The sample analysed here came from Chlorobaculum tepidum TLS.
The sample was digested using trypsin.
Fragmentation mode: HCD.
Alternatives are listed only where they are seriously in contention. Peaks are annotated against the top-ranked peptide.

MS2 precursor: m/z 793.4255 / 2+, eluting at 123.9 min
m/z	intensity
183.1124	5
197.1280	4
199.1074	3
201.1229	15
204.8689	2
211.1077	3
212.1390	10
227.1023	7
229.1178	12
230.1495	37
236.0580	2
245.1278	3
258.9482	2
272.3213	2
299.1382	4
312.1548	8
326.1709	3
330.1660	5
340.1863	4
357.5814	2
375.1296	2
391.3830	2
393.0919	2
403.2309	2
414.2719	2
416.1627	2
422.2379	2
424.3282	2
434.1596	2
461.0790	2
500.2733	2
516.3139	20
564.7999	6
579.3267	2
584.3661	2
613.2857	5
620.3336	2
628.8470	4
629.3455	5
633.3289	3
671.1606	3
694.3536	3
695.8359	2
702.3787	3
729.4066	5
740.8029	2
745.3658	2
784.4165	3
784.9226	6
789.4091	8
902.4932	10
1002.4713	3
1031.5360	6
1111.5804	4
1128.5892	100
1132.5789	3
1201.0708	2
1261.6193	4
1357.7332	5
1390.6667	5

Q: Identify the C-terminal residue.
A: Arginine, i.e. R.

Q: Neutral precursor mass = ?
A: Using (m/z − 1.00728) × 2, the mass is 1584.836 Da.

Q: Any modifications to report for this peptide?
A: Modifications to report: none.

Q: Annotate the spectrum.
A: 403.23 [y3 +LDR] | 516.31 [y4 +I] | 702.38 [y6 +AD] | 789.41 [y7 +S] | 902.49 [y8 +L] | 1031.54 [y9 +E] | 1128.59 [y10 +P] | 564.80 [y10^2] | 628.85 [y11^2 +K] | 1357.73 [y12 +T] | 229.12 [b2 +EV] | 330.17 [b3 +T] | 620.33 [y11-NH3^2] | 211.11 [b2-H2O] | 312.15 [b3-H2O] | 201.12 [a2] | 784.42 [precursor-H2O^2] | 199.11 [internal PE-CO] | 212.14 [internal TK-H2O] | 227.10 [internal PE] | 230.15 [internal TK] | 340.19 [internal PEL] | 613.29 [internal PELSAD] | 629.35 [y11^2+i]

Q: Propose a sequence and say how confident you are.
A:
  EVTKPELSADILDR (0.99)

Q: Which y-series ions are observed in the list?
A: y3, y4, y6, y7, y8, y9, y10, y11 and y12.